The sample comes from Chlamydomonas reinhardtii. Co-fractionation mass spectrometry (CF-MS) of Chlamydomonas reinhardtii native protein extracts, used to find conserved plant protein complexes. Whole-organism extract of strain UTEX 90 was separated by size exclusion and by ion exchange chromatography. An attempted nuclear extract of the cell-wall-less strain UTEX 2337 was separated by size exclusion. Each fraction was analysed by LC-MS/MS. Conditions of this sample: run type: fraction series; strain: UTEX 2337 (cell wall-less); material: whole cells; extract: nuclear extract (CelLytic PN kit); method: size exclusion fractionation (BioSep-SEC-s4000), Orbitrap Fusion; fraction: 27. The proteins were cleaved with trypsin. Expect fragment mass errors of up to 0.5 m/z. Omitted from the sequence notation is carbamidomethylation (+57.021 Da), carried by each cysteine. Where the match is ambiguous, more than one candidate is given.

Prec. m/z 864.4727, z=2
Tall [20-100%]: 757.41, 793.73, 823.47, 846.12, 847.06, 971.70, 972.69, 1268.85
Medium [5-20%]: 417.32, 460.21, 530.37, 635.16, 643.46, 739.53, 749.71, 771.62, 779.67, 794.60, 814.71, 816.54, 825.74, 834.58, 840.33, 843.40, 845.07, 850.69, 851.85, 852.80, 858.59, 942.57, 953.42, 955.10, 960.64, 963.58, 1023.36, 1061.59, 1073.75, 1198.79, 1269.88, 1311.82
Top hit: MVNDPTVLSQLLELR, probability 99%
PTMs: none
Monoisotopic mass: 1726.9288 Da
Mass error: +1.2 ppm
Intensity explained: 35%
Organism: Chlamydomonas reinhardtii
Residues whose order the peaks leave open: M1-V2, N3-D4, P5-V7, E13-R15
Peak assignments:
| m/z | ion |
|---|---|
| 417.32 | y3 |
| 530.37 | y4 |
| 643.46 | y5 |
| 771.62 | y6 |
| 858.59 | y7 |
| 971.70 | y8 |
| 1268.85 | y11 |
| 635.16 | y11²⁺ |
| 749.71 | y13²⁺ |
| 460.21 | b4 |
| 757.41 | b7 |
| 1198.79 | b11 |
| 1311.82 | b12 |
| 972.69 | y8 iso1 |
| 1269.88 | y11 iso1 |